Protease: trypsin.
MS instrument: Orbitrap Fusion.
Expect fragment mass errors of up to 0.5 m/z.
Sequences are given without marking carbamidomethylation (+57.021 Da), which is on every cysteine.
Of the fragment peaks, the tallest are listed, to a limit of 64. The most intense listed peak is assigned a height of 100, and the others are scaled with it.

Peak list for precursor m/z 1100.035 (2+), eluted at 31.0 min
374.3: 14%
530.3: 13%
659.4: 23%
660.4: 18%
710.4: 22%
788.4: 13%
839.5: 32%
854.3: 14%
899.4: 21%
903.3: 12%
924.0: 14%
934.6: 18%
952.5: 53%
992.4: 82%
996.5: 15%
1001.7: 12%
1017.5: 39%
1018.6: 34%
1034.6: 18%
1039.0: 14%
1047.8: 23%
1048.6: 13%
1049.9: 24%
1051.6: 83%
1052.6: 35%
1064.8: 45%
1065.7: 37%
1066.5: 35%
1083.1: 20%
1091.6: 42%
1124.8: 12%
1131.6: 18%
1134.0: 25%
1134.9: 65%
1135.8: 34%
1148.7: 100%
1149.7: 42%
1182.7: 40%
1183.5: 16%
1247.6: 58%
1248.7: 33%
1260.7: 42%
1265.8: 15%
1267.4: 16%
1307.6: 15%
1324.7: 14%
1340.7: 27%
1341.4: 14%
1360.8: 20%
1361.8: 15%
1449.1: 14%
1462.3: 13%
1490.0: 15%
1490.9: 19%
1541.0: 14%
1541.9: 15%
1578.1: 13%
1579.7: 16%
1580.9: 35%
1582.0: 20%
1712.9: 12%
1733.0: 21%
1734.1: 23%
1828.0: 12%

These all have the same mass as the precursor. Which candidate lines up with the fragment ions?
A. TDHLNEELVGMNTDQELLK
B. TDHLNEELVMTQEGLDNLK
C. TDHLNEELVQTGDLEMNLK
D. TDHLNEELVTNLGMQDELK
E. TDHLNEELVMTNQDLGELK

It is B, TDHLNEELVMTQEGLDNLK. Totals of matched b and y ions: 12 for A, 17 for B, 12 for C, 12 for D and 13 for E.

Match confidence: 0.99
Peak identities: [(1148.7, "y10"), (1051.6, "b9"), (992.4, "y17^2+"), (1247.6, "y11"), (952.5, "b8"), (1149.7, "y10 M+1"), (1182.7, "b10"), (1017.5, "y9"), (1052.6, "b9 M+1"), (1248.7, "y11 M+1"), (839.5, "b7"), (1049.9, "y18^2+"), (1734.1, "y15 M+1"), (659.4, "y6"), (710.4, "b6"), (1733.0, "y15"), (1360.8, "y12"), (1131.6, "y10-NH3"), (1034.6, "b9-NH3"), (934.6, "b8-H2O"), (1183.5, "b10 M+1"), (1579.7, "b14-H2O"), (1265.8, "b11-H2O"), (1541.9, "b13 M+1"), (1361.8, "y12 M+1"), (1490.0, "y13"), (1541.0, "b13"), (374.3, "y3"), (788.4, "y7"), (1828.0, "y16-H2O")]